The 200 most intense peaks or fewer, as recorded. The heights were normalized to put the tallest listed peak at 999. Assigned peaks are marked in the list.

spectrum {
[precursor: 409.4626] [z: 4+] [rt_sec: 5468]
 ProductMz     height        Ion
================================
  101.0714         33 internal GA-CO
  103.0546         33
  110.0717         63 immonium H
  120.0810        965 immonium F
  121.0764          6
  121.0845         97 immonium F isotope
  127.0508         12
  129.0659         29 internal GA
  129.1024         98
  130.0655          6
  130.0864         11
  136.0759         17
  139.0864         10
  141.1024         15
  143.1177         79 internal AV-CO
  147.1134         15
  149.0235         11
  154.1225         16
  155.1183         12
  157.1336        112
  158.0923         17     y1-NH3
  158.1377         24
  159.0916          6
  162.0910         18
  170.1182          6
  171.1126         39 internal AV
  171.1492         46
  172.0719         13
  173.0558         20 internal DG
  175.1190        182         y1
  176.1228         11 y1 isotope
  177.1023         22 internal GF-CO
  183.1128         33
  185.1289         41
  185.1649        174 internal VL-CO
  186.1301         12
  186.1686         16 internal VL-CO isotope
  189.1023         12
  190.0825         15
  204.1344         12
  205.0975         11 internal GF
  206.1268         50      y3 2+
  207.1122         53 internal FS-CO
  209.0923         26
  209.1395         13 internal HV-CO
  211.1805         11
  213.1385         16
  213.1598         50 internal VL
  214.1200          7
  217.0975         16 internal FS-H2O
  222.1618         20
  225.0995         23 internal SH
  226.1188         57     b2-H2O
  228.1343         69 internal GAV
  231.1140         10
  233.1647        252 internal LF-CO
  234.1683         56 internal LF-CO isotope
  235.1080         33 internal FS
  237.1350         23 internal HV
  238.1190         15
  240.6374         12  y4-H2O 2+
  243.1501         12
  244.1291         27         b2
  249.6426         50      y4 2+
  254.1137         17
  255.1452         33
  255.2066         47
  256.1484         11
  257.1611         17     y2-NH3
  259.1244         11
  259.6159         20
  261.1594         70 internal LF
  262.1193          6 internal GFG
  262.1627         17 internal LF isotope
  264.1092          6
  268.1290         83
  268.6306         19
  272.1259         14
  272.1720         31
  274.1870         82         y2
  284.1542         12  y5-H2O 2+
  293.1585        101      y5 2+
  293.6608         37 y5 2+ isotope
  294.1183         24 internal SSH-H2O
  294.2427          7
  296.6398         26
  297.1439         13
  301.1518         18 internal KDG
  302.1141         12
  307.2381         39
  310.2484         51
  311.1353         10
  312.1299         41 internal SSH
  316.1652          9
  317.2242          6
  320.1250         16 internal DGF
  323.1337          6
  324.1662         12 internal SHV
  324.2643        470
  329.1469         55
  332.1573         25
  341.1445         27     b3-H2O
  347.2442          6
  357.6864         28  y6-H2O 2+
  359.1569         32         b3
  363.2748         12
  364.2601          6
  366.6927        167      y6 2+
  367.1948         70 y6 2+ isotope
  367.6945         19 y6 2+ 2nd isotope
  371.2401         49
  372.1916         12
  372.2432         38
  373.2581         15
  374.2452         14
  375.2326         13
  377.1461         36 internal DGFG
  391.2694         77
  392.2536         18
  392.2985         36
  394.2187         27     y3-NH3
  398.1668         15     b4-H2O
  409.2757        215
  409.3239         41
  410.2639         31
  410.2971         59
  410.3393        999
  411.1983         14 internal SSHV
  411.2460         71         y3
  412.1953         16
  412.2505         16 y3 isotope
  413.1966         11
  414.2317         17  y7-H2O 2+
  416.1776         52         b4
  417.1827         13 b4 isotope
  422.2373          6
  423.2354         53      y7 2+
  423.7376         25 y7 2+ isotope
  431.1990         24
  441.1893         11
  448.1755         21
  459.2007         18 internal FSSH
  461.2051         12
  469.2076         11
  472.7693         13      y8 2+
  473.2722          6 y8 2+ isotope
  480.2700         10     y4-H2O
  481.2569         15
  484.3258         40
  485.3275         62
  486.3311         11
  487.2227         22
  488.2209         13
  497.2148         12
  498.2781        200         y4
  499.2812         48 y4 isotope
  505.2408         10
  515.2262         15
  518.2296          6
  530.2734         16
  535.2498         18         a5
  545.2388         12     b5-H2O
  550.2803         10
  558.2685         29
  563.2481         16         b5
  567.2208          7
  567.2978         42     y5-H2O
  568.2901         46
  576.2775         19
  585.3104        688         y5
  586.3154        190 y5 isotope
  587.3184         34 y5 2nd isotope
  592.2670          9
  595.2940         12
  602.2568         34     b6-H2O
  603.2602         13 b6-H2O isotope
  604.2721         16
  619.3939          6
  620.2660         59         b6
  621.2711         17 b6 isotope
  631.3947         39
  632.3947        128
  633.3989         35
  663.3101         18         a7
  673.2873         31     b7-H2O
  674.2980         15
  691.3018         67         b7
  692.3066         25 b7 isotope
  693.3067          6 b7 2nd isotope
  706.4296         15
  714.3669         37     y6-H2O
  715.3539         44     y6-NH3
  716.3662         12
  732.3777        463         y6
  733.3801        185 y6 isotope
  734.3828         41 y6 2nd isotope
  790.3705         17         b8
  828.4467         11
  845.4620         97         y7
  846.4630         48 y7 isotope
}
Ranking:
#1 DKDGFGAVLFSSHVR - very strong
Molecular formula: C73H111N21O22
Theoretical neutral mass: 1633.8213 Da
Precursor error: +0.0 ppm
Matched intensity: 60%
Protein's organism: Homo sapiens
Neutral mass: 1633.821 Da
Order not fixed by the main ion series: D1-K2

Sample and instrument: Biological source: Homo sapiens. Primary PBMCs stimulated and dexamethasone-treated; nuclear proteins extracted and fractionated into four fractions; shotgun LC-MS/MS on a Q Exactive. Experimental condition: material: peripheral blood mononuclear cells; treatment: inflammatory stimulation plus dexamethasone; extract: nuclear proteins; method: Q Exactive LC-MS/MS. The spectra were recorded with HCD fragmentation.